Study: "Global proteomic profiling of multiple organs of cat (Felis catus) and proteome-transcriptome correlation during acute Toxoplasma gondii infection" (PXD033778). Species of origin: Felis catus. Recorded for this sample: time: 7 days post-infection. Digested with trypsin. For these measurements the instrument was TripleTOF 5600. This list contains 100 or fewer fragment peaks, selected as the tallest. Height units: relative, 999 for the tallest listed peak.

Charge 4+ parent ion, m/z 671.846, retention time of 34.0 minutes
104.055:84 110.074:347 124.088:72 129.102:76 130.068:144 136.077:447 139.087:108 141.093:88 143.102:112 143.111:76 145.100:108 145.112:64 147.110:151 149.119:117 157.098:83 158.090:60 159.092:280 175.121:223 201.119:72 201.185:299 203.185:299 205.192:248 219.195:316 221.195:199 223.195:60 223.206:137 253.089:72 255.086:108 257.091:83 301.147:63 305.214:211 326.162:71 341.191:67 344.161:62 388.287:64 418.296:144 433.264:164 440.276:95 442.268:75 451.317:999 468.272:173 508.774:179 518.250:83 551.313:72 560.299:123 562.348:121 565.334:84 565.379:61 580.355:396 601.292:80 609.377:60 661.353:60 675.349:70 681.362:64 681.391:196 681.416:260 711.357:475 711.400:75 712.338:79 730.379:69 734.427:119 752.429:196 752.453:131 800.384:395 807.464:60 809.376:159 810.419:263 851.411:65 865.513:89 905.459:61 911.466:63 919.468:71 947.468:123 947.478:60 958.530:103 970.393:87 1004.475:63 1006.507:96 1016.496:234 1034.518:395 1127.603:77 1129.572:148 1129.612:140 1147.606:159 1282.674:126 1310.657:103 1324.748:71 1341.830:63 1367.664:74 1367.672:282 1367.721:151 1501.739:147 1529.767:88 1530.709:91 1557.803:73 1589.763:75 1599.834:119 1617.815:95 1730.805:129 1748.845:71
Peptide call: [iTRAQ8plex]-QYDVHSLYGYSMAIATEK[iTRAQ8plex]
Match probability: 99%
Next best: nothing close
Mods: an iTRAQ 8-plex tag on the N-terminus and an iTRAQ 8-plex tag on K18
Share of listed intensity explained: 44%
Bonds covered: 15 of 17
Protein: P-type domain-containing protein (SI, A0ABI7WVT0)
Species: Felis catus
Fragment ions: 104.055 is immonium M, 110.074 is immonium H, 136.077 is immonium Y, 433.264 is b1, 451.317 is y1, 562.348 is y2-18, 580.355 is y2, 675.349 is b9-18^2, 681.416 is y3, 711.357 is b3, 734.427 is y4-18, 752.453 is y4, 800.384 is b11-18^2, 809.376 is b11^2, 810.419 is b4, 865.513 is y5, 947.478 is b5, 1016.496 is b6-18, 1034.518 is b6, 1129.612 is b7-18, 1147.606 is b7, 1282.674 is a8, 1310.657 is b8, 1367.672 is b9, 1617.815 is b11, 1730.805 is b12-18, 1748.845 is b12